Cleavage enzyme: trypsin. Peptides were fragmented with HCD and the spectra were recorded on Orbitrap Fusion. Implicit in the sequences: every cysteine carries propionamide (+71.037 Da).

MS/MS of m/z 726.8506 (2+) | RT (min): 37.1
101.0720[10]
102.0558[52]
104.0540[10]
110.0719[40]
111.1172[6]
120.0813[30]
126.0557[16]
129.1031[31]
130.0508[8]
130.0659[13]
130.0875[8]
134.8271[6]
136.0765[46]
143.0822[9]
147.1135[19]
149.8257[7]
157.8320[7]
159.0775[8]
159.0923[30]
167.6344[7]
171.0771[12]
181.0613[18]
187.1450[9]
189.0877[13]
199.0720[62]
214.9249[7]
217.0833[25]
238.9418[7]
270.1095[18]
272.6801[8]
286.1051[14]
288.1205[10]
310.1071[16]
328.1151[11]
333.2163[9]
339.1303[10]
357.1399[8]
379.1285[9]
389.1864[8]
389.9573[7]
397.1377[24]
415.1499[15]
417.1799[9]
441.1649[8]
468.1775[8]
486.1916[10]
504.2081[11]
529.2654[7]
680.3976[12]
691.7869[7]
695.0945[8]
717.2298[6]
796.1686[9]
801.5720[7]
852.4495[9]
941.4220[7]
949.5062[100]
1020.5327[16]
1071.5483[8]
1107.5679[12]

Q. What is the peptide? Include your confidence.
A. ESESAPGDFSLSVK [99%]

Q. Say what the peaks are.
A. 147.1135 = y1, 333.2163 = y3, 680.3976 = y6, 852.4495 = y8, 949.5062 = y9, 1020.5327 = y10, 1107.5679 = y11, 217.0833 = b2, 129.1031 = y1-H2O, 130.0875 = y1-NH3, 199.0720 = b2-H2O, 328.1151 = b3-H2O, 415.1499 = b4-H2O, 486.1916 = b5-H2O, 102.0558 = a1, 189.0877 = a2, 159.0775 = int(SA), 270.1095 = int(PGD), 288.1205 = int(ESA), 417.1799 = int(PGDF), 504.2081 = int(PGDFS), 120.0813 = imm F